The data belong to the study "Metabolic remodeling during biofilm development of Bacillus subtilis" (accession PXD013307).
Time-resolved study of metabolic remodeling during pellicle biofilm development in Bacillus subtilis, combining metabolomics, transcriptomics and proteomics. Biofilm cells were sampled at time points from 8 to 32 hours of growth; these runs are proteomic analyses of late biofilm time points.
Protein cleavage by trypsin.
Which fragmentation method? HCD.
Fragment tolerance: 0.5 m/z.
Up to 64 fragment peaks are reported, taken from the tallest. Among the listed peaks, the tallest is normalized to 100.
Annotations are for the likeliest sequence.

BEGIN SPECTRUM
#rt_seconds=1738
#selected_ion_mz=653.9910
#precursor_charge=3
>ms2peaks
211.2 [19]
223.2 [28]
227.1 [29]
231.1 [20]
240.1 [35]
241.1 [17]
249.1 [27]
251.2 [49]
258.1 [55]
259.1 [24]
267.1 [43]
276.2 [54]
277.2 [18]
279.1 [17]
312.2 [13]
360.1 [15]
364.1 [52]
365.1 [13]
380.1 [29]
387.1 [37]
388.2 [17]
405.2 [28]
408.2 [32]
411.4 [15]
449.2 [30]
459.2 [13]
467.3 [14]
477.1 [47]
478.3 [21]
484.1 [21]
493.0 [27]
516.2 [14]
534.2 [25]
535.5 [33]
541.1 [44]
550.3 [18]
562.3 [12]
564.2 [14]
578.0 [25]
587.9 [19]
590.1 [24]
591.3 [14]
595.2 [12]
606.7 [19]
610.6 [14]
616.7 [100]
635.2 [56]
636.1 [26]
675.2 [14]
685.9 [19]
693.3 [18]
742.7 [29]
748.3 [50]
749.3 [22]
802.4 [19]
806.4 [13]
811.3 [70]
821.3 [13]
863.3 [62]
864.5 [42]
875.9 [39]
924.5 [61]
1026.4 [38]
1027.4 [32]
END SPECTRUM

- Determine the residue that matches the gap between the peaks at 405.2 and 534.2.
  Gap 129.0: glutamate (E), residue mass 129.0.

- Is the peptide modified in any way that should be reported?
  No, none.

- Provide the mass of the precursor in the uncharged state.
  The m/z less the proton mass (1.00728), all multiplied by 3, is 1958.951 Da.

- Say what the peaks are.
  276.2	y2
405.2	y3
534.2	y4
635.2	y5
748.3	y6
863.3	y7
1026.4	y8
685.9	y11²⁺
811.3	y13²⁺
541.1	y13³⁺
875.9	y14²⁺
211.2	b2
477.1	b4
806.4	b7
606.7	b10²⁺
516.2	y4-H2O
312.2	a3
562.3	a5 or b14³⁺
478.3	b4+i
636.1	y5+i
749.3	y6+i
864.5	y7+i
1027.4	y8+i

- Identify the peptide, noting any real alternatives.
  LPEHLSEKYDLTEEEK
Certainty: almost certain
Could also be: nothing close